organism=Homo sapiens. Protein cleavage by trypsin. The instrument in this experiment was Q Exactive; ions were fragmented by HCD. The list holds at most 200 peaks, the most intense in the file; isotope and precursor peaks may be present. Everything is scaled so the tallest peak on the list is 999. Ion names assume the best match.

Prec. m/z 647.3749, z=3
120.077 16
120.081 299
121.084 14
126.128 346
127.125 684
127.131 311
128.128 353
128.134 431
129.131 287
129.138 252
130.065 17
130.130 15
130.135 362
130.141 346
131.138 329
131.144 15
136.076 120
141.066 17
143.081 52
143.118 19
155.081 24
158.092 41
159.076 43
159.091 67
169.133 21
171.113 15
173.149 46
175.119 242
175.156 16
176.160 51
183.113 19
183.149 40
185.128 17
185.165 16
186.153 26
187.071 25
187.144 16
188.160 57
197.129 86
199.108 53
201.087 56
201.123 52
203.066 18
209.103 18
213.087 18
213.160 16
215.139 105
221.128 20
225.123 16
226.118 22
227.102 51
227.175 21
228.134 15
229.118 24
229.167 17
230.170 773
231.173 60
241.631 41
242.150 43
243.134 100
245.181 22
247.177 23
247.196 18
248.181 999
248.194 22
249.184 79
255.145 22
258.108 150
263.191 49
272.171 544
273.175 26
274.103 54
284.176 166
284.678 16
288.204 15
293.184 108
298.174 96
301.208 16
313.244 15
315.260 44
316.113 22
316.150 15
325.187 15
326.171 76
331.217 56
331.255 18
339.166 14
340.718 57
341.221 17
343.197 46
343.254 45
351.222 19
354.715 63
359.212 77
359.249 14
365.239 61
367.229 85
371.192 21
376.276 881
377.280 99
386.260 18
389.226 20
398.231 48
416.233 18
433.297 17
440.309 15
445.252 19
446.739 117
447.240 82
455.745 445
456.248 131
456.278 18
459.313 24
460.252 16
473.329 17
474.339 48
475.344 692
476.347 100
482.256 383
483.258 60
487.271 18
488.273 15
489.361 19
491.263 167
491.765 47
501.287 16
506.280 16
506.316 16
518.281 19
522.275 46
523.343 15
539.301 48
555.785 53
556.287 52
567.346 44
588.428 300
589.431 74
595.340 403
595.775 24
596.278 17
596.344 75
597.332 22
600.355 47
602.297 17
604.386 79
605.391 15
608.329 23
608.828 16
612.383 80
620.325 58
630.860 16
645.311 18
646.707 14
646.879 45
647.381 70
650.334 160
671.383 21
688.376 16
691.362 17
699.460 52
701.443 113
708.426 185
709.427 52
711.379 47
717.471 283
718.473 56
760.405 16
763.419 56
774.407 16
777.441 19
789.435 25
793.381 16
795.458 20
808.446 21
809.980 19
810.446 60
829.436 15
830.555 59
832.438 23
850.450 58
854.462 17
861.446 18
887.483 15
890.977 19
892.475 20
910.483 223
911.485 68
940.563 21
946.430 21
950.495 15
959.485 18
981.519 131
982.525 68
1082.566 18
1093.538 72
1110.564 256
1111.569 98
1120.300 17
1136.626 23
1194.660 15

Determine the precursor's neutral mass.
Mass (neutral) 1939.103 Da, computed as (m/z − 1.00728) × 3.

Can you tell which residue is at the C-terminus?
Lysine, K.

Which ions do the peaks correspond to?
reporter ion at 126.128 | reporter ion at 127.125 | reporter ion at 127.131 | reporter ion at 128.128 | reporter ion at 128.134 | reporter ion at 129.131 | reporter ion at 129.138 | reporter ion at 130.130 | reporter ion at 130.135 | reporter ion at 130.141 | reporter ion at 131.138 | reporter ion at 131.144 | internal DA-CO at 159.076 | internal IS-H2O at 183.113 | internal IV-CO at 185.165 | internal DA at 187.071 | internal AE at 201.087 | internal IS at 201.123 | internal SD at 203.066 | internal IV at 213.160 | internal EI-CO at 215.139 | internal EI-H2O at 225.123 | internal II at 227.175 | internal DI at 229.118 | tag ion at 230.170 | tag ion 13C at 231.173 | b_2++ at 241.631 | internal EI at 243.134 | internal SDA at 274.103 | b_3++ at 298.174 | internal DAE at 316.113 | internal ISD at 316.150 | b_4++ at 354.715 | y_1-NH3 at 359.249 | b_1 at 367.229 | y_1 at 376.276 | y_1 13C at 377.280 | b_5-H2O++ at 389.226 | b_5++ at 398.231 | b_6-H2O++ at 446.739 | b_6-H2O++ 13C at 447.240 | b_6++ at 455.745 | b_6++ 13C at 456.248 | y_2 at 475.344 | y_2 13C at 476.347 | b_2 at 482.256 | b_2 13C at 483.258 | b_7++ at 491.263 | b_7++ 13C at 491.765 | b_8++ at 555.785 | b_8++ 13C at 556.287 | a_3 at 567.346 | y_3 at 588.428 | y_3 13C at 589.431 | b_3 at 595.340 | b_3 13C at 596.344 | y_4-H2O at 699.460 | b_4 at 708.426 | b_4 13C at 709.427 | y_4 at 717.471 | y_4 13C at 718.473 | b_5-H2O at 777.441 | b_5 at 795.458 | y_5 at 830.555 | b_6-H2O at 892.475 | b_6 at 910.483 | b_6 13C at 911.485 | b_7 at 981.519 | b_7 13C at 982.525 | a_8 at 1082.566 | b_8 at 1110.564 | b_8 13C at 1111.569

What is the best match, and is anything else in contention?
[TMT6plex]-HDIISDAEIEIVK[TMT6plex] - 0.99

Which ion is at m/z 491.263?
It is b_7++ at m/z 491.263: the first 7 residues (HDIISDA), charge 2+.